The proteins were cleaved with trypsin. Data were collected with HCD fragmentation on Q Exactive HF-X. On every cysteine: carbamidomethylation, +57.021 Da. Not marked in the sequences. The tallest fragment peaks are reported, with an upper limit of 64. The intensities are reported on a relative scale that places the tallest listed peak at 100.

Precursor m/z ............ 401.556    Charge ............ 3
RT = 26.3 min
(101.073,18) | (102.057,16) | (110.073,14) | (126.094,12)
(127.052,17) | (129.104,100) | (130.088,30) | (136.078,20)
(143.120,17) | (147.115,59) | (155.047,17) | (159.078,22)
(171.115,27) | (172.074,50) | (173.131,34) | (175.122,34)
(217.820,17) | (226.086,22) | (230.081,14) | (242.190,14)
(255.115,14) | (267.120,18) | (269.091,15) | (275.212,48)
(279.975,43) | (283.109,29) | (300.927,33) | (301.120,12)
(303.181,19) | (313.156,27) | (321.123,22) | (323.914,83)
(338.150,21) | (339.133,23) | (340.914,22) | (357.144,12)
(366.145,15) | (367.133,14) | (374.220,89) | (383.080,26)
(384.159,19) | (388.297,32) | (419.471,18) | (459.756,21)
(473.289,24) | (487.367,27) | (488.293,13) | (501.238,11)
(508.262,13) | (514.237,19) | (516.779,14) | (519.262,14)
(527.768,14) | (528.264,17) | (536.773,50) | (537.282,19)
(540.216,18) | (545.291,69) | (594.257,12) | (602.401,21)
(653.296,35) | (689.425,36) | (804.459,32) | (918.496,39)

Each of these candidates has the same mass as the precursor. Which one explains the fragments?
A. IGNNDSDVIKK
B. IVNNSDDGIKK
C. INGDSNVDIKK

The answer is IGNNDSDVIKK, option A. b and y ions that find a matching peak: 11 for A, 4 for B and 6 for C.

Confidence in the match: 0.99
What each peak is: y1-H2O at 129.104 | y1-NH3 at 130.088 | a2 at 143.120 | y1 at 147.115 | b2 at 171.115 | y2 at 275.212 | y3 at 388.297 | y8 2+ at 459.756 | y4 at 487.367 | y9-NH3 2+ at 508.262 | b5 at 514.237 | y9 2+ at 516.779 | y10-NH3 2+ at 536.773 | y10 2+ at 545.291 | y5 at 602.401 | y6 at 689.425 | y7 at 804.459 | y8 at 918.496